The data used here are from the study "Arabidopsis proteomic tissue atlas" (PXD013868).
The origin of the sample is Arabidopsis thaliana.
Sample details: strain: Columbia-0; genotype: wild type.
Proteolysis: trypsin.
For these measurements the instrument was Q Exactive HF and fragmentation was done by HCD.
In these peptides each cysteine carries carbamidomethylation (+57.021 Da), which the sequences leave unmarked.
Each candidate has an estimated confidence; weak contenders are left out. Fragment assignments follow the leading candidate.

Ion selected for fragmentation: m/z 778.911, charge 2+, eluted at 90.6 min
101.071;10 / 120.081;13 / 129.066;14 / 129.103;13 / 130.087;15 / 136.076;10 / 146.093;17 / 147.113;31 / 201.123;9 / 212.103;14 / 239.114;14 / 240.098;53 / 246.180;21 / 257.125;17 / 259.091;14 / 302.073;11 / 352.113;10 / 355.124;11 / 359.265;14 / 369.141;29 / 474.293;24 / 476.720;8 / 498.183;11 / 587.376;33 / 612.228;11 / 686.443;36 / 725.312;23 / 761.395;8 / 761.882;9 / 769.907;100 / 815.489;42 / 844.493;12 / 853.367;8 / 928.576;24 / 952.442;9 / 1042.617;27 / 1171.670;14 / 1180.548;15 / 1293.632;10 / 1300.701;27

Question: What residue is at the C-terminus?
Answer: Residue: lysine (K).

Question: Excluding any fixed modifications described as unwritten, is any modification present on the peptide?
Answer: No reportable modification.

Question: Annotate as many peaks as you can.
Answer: 101.071: a1; 129.103: y1-H2O; 130.087: y1-NH3; 147.113: y1; 239.114: b2-H2O; 240.098: b2-NH3; 246.180: y2; 257.125: b2; 259.091: internal EE; 359.265: y3; 369.141: b3-NH3; 474.293: y4; 498.183: b4-NH3; 587.376: y5; 612.228: b5-NH3; 686.443: y6; 725.312: b6-NH3; 769.907: parent-H2O^2+; 815.489: y7; 853.367: b7-H2O; 928.576: y8; 952.442: b8-H2O; 1042.617: y9; 1180.548: b10-H2O; 1293.632: b11-H2O; 1300.701: y11

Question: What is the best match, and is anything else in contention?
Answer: {"QQEENLEVLDLVK": 0.99}

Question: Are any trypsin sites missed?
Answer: The peptide contains none.

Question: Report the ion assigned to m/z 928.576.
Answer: The ion y8 accounts for m/z 928.576: the last 8 residues (LEVLDLVK), charge 1+.